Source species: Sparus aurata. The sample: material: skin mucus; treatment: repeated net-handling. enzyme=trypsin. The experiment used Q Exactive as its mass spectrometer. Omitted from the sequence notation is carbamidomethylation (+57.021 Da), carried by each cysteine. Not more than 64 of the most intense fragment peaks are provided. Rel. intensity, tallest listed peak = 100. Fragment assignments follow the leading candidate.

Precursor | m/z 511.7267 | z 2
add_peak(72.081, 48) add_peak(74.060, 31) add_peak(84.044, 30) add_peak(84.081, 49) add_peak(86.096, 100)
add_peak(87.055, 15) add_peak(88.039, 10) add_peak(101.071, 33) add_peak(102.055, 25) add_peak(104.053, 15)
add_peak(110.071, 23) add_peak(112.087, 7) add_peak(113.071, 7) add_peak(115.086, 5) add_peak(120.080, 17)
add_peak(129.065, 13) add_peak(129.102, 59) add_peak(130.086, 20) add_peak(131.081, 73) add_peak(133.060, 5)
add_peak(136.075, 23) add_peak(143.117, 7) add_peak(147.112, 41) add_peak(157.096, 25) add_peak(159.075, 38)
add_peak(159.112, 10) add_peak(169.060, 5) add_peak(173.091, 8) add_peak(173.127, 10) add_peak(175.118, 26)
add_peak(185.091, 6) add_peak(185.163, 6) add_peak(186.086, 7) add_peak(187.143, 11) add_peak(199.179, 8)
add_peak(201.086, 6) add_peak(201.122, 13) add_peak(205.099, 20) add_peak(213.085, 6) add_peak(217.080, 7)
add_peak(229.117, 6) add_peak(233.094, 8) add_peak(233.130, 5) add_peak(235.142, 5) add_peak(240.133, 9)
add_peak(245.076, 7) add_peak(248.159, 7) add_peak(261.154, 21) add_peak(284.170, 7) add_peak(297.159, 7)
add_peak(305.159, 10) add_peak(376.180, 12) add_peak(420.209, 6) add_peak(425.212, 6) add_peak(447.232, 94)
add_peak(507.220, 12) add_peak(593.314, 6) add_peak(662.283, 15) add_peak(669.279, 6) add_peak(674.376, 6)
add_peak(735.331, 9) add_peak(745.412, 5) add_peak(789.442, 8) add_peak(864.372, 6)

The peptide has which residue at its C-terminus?
K, that is, lysine.

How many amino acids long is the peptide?
It contains 9 residues.

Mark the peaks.
L/I immonium 86.10 | a2+ 131.08 | y1-H2O+ 129.10 | K-NH3 immonium 84.08 | y1+ 147.11 | b2+ 159.08 | E-H2O immonium 84.04 | E immonium 102.06 | y2+ 261.15 | y1-NH3+ 130.09 | M immonium 104.05 | N immonium 87.06 | y3+ 376.18 | y4+ 507.22 | D immonium 88.04 | y6+ 735.33 | y7+ 864.37

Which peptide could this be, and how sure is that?
SAEDLMDNK
Est. probability: 99%

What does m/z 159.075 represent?
Identity of m/z 159.075: b2+ - the first 2 residues (SA), charge 1+.

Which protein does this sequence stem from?
Nuclear GTPase SLIP-GC-like (LOC115575308, A0A671Y207), residues 283 to 291.

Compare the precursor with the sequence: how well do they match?
With a calculated m/z of 511.7266, the error comes to +0.2 ppm.

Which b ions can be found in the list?
b2.